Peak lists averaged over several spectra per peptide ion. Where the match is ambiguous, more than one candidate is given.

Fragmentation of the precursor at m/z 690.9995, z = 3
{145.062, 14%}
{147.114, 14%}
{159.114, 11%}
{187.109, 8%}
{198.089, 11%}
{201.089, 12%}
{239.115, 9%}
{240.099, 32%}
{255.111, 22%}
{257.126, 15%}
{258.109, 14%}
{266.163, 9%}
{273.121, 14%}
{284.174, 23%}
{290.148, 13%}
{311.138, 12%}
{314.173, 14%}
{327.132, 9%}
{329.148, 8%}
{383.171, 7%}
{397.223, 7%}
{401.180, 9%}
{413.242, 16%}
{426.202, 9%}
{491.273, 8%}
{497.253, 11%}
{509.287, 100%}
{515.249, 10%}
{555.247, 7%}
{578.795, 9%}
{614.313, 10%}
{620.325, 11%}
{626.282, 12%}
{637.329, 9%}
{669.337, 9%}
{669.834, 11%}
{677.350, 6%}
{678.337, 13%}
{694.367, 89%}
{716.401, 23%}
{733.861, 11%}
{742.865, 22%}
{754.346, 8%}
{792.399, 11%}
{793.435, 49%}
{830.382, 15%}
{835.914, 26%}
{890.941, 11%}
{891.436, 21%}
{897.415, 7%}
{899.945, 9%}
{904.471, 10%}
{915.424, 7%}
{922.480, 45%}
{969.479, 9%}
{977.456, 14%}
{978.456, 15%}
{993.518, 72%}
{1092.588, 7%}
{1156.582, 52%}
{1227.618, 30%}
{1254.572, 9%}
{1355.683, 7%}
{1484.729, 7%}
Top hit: GSQQSVEQAYAEVGQPQHK
Confidence: 99%
Alternative assignments: n/a
Formula: C87H135N27O32
Theoretical neutral mass: 2069.9766 Da
Explained intensity: 79%
Backbone bonds with an ion: 15 of 18
Order not fixed by the main ion series: G1-S2, G14-Q15, P16-Q17
Peak assignments: 145.06 [b2+] | 147.11 [y1+] | 159.11 [int(SV-CO)] | 187.11 [int(SV)] | 201.09 [int(AE)] | 240.10 [int(EQ-H2O)] | 255.11 [b3-H2O+] | 257.13 [int(QQ)] | 258.11 [int(EQ)] | 266.16 [y2-H2O+] | 273.12 [b3+] | 284.17 [y2+] | 311.14 [int(EQA-H2O)] | 329.15 [int(EQA)] | 383.17 [b4-H2O+] | 397.22 [y7++] | 401.18 [b4+] | 491.27 [y4-H2O+] | 509.29 [y4+] | 578.80 [y10++] | 614.31 [y11++] | 620.33 [y5-NH3+] | 669.34 [y12-H2O++] | 669.83 [y12-NH3++] | 678.34 [y12++] | 694.37 [y6+] | 733.86 [y13-H2O++] | 742.87 [y13++] | 792.40 [y14++] | 793.44 [y7+] | 835.91 [y15++] | 890.94 [y16-H2O++] | 891.44 [y16-NH3++] | 897.42 [b9-H2O+] | 899.95 [y16++] | 904.47 [y8-H2O+] | 915.42 [b9+] | 922.48 [y8+] | 993.52 [y9+] | 1156.58 [y10+] | 1227.62 [y11+] | 1355.68 [y12+] | 1484.73 [y13+]

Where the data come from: The sample under study is from Escherichia coli. Fragmentation method: HCD.